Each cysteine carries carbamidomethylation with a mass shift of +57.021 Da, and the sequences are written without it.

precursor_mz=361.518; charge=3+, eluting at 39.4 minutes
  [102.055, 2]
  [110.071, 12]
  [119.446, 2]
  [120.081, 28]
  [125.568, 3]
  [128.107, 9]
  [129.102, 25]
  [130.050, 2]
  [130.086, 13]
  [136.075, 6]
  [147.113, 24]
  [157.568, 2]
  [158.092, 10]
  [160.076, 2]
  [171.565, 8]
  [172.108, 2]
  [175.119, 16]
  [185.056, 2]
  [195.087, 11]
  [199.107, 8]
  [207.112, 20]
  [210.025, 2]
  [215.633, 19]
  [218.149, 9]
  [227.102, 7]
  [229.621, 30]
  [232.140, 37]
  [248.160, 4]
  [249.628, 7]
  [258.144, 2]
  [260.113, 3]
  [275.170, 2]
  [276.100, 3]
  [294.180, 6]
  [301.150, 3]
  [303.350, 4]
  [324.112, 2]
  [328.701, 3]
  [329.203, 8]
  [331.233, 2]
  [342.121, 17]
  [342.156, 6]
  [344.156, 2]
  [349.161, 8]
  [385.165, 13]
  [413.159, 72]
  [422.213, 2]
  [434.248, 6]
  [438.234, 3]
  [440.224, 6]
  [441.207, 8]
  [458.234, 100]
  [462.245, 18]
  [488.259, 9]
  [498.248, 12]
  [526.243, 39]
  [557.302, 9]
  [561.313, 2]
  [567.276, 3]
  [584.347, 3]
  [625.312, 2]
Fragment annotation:
m/z 175.119: y1 +R
m/z 232.140: y2 +G
m/z 458.234: y4 +PE
m/z 229.621: y4²⁺
m/z 557.302: y5 +V
m/z 195.087: b2 +HG
m/z 342.121: b3 +M(ox)
m/z 171.565: b3²⁺
m/z 413.159: b4 +A
m/z 526.243: b5 +L
m/z 625.312: b6 +V
m/z 158.092: y1-NH3
m/z 344.156: y3-NH3
m/z 440.224: y4-H2O
m/z 441.207: y4-NH3
m/z 324.112: b3-H2O
m/z 349.161: b4-CH4SO
m/z 462.245: b5-CH4SO
m/z 561.313: b6-CH4SO
m/z 385.165: a4
m/z 498.248: a5
m/z 199.107: internal-PE-CO
m/z 227.102: internal-PE
m/z 276.100: internal-GM(ox)A
m/z 102.055: E immonium
m/z 110.071: H immonium
Sequence: HGM(ox)ALVPEGR (prob. 0.99)
Mods: oxidation on M3 | Cleavages seen: 7 of 9 | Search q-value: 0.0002 | Protein match: High affinity branched-chain amino acid ABC transporter, ATP-binding protein (NAMH_0211, B9L7M6) | Precursor neutral mass: 1081.532 Da

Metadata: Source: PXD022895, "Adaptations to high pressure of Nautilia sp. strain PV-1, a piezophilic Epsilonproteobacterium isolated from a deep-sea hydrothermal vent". Biological source: Nautilia sp. PV-1. Conditions of this sample: strain: PV-1; material: cells; genome: NZ_CP026530. The peptides come from proteins digested with trypsin. Analysis was carried out on Q Exactive HF.